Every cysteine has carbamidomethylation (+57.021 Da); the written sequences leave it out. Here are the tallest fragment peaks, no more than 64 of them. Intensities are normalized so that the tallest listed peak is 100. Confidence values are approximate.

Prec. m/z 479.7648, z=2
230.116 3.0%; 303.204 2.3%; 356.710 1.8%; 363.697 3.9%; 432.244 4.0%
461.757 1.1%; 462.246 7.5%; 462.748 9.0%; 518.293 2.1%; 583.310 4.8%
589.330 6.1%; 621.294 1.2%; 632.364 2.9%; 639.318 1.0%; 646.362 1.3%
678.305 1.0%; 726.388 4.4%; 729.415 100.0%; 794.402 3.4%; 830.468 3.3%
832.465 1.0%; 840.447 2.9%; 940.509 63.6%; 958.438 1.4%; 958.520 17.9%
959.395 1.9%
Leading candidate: QTPK[+72.0211]EGVK, 75%
Fragment ions: y3 303.204, y4 432.244, y5 632.364, y6 729.415, y7 830.468, b2 230.116, b7-H2O 794.402, p 958.520, internal PK[+72.0211]EGV 583.310

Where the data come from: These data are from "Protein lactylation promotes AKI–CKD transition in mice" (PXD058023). The material is from Mus musculus. Recorded for this sample: material: kidney. The sample was digested using trypsin. The instrument used was timsTOF Pro. Multiply charged fragments may be listed at their singly charged m/z, since the data were charge-deconvoluted.